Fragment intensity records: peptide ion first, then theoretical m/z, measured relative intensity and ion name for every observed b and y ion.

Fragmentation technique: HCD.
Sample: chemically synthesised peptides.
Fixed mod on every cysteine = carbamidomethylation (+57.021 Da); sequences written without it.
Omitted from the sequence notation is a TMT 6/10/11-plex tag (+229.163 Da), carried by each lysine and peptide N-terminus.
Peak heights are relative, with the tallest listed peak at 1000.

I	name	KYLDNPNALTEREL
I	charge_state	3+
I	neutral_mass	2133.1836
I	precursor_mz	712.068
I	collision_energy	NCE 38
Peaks
1271.623 30 <y11+> / 1156.596 130 <y10+> / 1092.645 60 <b5+>
1042.553 160 <y9+> / 978.602 60 <b4+> / 945.500 80 <y8+>
937.530 10 <b12++> / 859.480 20 <b11++> / 831.457 110 <y7+>
794.959 10 <b10++> / 760.420 90 <y6+> / 750.491 30 <b2+>
744.435 30 <b9++> / 687.893 140 <b8++> / 652.374 210 <b7++>
647.336 120 <y5+> / 595.353 90 <b6++> / 587.428 70 <b1+>
546.826 370 <b5++> / 546.288 30 <y4+> / 521.780 20 <y9++>
489.805 1000 <b4++> / 432.291 120 <b3++> / 417.246 110 <y3+>
375.749 170 <b2++> / 294.218 170 <b1++> / 132.102 20 <y1+>

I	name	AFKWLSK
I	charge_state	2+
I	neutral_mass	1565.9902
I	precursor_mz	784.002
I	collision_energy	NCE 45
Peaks
1266.797 60 <y6+> / 1191.729 50 <b6+> / 1119.729 60 <y5+>
1104.697 150 <b5+> / 991.613 350 <b4+> / 805.534 900 <b3+>
762.471 420 <y4+> / 633.902 50 <y6++> / 576.392 480 <y3+>
552.852 30 <b5++> / 496.310 60 <b4++> / 463.308 630 <y2+>
448.276 580 <b2+> / 376.276 410 <y1+> / 301.207 1000 <b1+>

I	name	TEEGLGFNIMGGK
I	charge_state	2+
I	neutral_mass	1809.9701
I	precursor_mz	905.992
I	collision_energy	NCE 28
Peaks
1351.724 190 <y11+> / 1321.666 390 <b10+> / 1222.682 590 <y10+>
1190.625 560 <b9+> / 1077.541 320 <b8+> / 1052.576 830 <y8+>
995.555 330 <y7+> / 963.498 430 <b7+> / 848.486 610 <y6+>
816.430 420 <b6+> / 759.409 770 <b5+> / 734.443 270 <y5+>
646.325 350 <b4+> / 621.359 950 <y4+> / 589.303 900 <b3+>
490.319 1000 <y3+> / 460.260 640 <b2+> / 433.297 290 <y2+>
376.276 280 <y1+> / 331.218 290 <b1+>

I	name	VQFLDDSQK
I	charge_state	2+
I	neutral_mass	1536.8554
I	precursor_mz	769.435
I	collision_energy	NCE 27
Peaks
1081.573 20 <y7+> / 1034.536 10 <b7+> / 947.504 270 <b6+>
934.504 70 <y6+> / 832.477 230 <b5+> / 821.420 100 <y5+>
717.450 120 <b4+> / 706.393 370 <y4+> / 604.366 200 <b3+>
591.366 1000 <y3+> / 504.334 80 <y2+> / 457.297 420 <b2+>
376.276 310 <y1+> / 329.239 880 <b1+>

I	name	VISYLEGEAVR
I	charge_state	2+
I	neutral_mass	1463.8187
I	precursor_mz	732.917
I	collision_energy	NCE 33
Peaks
1290.714 300 <b10+> / 1191.646 360 <b9+> / 1136.595 1000 <y10+>
1120.609 340 <b8+> / 1023.511 670 <y9+> / 991.566 150 <b7+>
936.479 220 <y8+> / 934.545 430 <b6+> / 805.502 360 <b5+>
773.415 140 <y7+> / 692.418 280 <b4+> / 660.331 60 <y6+>
531.289 500 <y5+> / 529.355 200 <b3+> / 442.323 330 <b2+>
345.224 300 <y3+> / 329.239 860 <b1+> / 175.119 810 <y1+>

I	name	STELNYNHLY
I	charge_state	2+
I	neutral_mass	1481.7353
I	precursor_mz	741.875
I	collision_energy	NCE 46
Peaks
1051.526 80 <b7+> / 937.483 120 <b6+> / 774.419 860 <b5+>
660.377 550 <b4+> / 547.292 1000 <b3+> / 418.250 200 <b2+>
317.202 140 <b1+> / 295.165 10 <y2+> / 182.081 60 <y1+>

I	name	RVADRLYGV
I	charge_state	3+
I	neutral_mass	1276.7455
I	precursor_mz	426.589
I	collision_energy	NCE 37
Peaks
892.489 114 <y8+> / 793.420 286 <y7+> / 722.383 86 <y6+>
671.404 143 <b4+> / 607.356 229 <y5+> / 580.841 57 <b8++>
552.330 57 <b7++> / 470.798 57 <b6++> / 414.256 143 <b5++>
386.271 57 <b1+> / 338.171 86 <y3+> / 336.206 1000 <b4++>
278.692 57 <b3++> / 193.639 457 <b1++> / 175.108 514 <y2+>
118.086 514 <y1+>

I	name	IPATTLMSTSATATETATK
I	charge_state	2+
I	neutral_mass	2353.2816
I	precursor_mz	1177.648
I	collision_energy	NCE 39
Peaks
1641.857 10 <y14+> / 1528.773 40 <y13+> / 1404.761 10 <b12+>
1397.732 70 <y12+> / 1310.700 40 <y11+> / 1303.713 10 <b11+>
1232.676 10 <b10+> / 1209.652 70 <y10+> / 1145.644 10 <b9+>
1122.620 60 <y9+> / 1051.583 90 <y8+> / 1044.596 30 <b8+>
957.564 50 <b7+> / 950.536 80 <y7+> / 879.498 110 <y6+>
826.524 100 <b6+> / 778.451 80 <y5+> / 713.440 110 <b5+>
649.408 190 <y4+> / 612.392 80 <b4+> / 548.361 170 <y3+>
511.344 90 <b3+> / 477.323 240 <y2+> / 440.307 50 <b2+>
376.276 280 <y1+> / 343.254 1000 <b1+>